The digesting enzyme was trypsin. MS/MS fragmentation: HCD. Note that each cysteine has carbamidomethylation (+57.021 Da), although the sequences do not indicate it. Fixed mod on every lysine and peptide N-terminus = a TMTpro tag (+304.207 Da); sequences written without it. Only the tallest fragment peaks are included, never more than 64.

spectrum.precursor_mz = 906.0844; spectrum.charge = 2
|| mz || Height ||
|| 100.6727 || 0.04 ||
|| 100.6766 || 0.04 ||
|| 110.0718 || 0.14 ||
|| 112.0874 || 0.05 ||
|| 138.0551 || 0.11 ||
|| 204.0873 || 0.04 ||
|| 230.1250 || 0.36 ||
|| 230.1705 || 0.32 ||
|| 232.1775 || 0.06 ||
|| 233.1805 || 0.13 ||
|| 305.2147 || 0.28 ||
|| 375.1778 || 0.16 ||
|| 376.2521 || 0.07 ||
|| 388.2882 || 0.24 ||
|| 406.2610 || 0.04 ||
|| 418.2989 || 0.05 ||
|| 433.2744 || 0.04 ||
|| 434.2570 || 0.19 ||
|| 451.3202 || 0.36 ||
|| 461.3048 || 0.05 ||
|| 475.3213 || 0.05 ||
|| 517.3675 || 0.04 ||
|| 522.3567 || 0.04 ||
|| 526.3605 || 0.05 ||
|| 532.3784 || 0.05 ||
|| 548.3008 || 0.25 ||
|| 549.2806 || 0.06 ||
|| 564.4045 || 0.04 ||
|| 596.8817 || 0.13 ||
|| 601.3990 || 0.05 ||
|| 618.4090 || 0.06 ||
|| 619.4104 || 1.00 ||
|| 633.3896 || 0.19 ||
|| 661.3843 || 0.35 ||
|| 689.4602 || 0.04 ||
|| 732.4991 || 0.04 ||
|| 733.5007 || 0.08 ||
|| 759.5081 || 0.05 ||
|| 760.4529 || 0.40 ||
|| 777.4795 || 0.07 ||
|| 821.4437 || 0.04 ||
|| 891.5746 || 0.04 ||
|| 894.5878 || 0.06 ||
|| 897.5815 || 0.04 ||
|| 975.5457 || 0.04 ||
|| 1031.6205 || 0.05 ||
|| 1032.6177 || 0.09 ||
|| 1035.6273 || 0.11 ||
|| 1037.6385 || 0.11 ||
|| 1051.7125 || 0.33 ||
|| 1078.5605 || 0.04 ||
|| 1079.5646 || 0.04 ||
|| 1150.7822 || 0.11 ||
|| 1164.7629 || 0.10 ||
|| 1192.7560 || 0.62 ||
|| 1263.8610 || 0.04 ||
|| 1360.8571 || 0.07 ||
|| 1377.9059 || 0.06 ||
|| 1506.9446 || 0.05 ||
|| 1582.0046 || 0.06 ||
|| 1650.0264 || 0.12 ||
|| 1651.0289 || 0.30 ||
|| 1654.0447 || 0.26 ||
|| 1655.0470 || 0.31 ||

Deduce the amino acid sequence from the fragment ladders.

Since the precursor at m/z 906.0844 has charge 2+, its neutral mass is 1810.154 Da.

y ladder from the C-terminus, baseline water + proton = 19.018:
y1 451.3202: +432.3024 = K(+304.21)
y2 522.3567: +71.0365 = A
y3 619.4104: +97.0537 = P
y4 1051.7125: +432.3021 = K(+304.21)
y5 1150.7822: +99.0697 = V
y6 1263.8610: +113.0788 = L/I
y7 1377.9059: +114.0449 = N
Delta mass, final y ion to intact peptide (MH+): 433.26 = E with the terminal +304.21

b ladder (N-terminus first), start = proton (1.007):
b1 434.2570: +433.2497 = E with the terminal +304.21
b2 548.3008: +114.0438 = N
b3 661.3843: +113.0835 = L/I
b4 760.4529: +99.0686 = V
b5 1192.7560: +432.3031 = K(+304.21)
b7 1360.8571: +168.1011 = a mass that would fit A + P
(MH+ - H2O) less the final b ion: 432.29 = K(+304.21)

The peptide comes out as ENIVKPAK, calculated mass 1810.150 Da. These steps cannot tell L from I.

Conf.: 0.99
What each peak is:
mz,ion
451.3202,y1 +K
522.3567,y2 +A
619.4104,y3 +P
1051.7125,y4 +K
526.3605,y4²⁺
1150.7822,y5 +V
1263.8610,y6 +I
1377.9059,y7 +N
689.4602,y7²⁺
434.2570,b1 +E
548.3008,b2 +N
661.3843,b3 +I
760.4529,b4 +V
1192.7560,b5 +K
596.8817,b5²⁺
1360.8571,b7 +PA
601.3990,y3-H2O
406.2610,a1
633.3896,a3
1164.7629,a5
532.3784,internal VK
759.5081,internal NIVK
305.2147,cleaved tag